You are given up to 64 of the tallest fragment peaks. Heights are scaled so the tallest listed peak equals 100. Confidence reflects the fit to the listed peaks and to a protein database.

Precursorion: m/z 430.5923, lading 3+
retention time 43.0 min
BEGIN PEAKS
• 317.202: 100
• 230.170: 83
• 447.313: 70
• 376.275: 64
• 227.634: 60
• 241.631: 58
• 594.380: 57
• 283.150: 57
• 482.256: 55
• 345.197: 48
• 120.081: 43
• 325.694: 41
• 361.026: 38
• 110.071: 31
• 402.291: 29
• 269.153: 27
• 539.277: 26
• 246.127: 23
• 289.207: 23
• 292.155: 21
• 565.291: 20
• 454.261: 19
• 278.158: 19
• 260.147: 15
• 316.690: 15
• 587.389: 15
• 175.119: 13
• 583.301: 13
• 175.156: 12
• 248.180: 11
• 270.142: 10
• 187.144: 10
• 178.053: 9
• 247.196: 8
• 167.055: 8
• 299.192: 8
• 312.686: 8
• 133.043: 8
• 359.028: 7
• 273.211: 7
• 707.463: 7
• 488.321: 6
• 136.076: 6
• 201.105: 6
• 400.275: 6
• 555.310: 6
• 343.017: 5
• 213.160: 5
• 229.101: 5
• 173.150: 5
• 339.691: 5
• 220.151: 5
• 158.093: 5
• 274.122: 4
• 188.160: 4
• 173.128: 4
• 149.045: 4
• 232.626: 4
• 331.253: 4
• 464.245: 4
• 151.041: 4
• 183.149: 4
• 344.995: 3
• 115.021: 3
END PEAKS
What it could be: {"[TMT6plex]-DHTLFAK[TMT6plex]": "confident"}
Mods: a TMT 6/10/11-plex tag on the N-terminus and a TMT 6/10/11-plex tag on K7 | Elemental formula: C54[13C]8H98N12[15N]2O15 | Theoretical neutral mass: 1288.7545 Da | Mass error: +0.4 ppm | Intensity explained: 59% | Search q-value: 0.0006 | Observed mass: 1288.755 Da | Residues whose order the peaks leave open: none
Labelled peaks: 110.071 = Imm-H, 120.081 = Imm-F, 230.170 = cleaved tag, 232.626 = b2-H2O^2+, 241.631 = b2^2+, 283.150 = b3-H2O^2+, 292.155 = b3^2+, 317.202 = a1, 339.691 = b4-H2O^2+, 345.197 = b1, 376.275 = y1, 447.313 = y2, 454.261 = a2, 464.245 = b2-H2O, 482.256 = b2, 555.310 = a3, 565.291 = b3-H2O, 583.301 = b3, 594.380 = y3, 707.463 = y4

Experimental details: Proteolysis: trypsin.